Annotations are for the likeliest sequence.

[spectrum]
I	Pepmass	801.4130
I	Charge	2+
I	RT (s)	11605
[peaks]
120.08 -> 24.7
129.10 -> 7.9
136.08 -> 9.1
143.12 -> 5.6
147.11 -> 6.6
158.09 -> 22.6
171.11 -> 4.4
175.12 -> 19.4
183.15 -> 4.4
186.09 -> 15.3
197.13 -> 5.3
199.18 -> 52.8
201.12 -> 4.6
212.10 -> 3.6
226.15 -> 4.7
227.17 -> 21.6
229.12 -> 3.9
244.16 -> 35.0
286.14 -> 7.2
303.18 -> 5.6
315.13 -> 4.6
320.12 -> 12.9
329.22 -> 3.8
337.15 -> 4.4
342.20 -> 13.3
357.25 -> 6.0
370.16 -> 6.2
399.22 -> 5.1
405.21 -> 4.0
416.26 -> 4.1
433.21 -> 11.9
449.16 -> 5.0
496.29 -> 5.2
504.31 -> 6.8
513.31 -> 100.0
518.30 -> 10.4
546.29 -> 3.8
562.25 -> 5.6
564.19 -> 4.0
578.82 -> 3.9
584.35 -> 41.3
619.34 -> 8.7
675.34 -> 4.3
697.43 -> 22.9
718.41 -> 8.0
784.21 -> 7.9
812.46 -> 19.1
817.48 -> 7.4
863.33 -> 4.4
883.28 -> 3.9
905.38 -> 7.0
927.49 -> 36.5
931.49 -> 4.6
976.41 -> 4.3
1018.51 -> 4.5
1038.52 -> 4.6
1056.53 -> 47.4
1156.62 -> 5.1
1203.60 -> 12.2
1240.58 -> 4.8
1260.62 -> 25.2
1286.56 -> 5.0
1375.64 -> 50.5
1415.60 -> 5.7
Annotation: 175.12 y1+ +R | 303.18 y2+ +Q | 416.26 y3+ +L | 513.31 y4+ +P | 584.35 y5+ +A | 697.43 y6+ +L | 812.46 y7+ +D | 927.49 y8+ +D | 1056.53 y9+ +E | 1203.60 y10+ +F | 1260.62 y11+ +G | 1375.64 y12+ +D | 227.17 b2+ +LL | 342.20 b3+ +D | 399.22 b4+ +G | 546.29 b5+ +F | 675.34 b6+ +E | 905.38 b8+ +DD | 158.09 y1-NH3+ | 496.29 y4-NH3+ | 1038.52 y9-H2O+ | 199.18 a2+ | 518.30 a5+ | 201.12 internal-LD-CO | 229.12 internal-LD | 286.14 internal-LDG | 320.12 internal-DGF | 433.21 internal-LDGF | 449.16 internal-DGFE | 120.08 Imm-F
Best candidate: LLDGFEDDLAPLQR
Confidence: 99%
Mods: none
Theoretical neutral mass: 1600.8097 Da
Neutral mass: 1600.811 Da
Order not fixed by the main ion series: none

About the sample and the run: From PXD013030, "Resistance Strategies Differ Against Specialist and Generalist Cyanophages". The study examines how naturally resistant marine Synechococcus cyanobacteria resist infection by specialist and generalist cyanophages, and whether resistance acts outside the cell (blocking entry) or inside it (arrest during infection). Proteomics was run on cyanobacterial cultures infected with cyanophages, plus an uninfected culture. Sample details: organism: Synechococcus; treatment: cyanophage infection. The proteins underwent trypsin digestion. How were the spectra acquired? On Q Exactive, using HCD.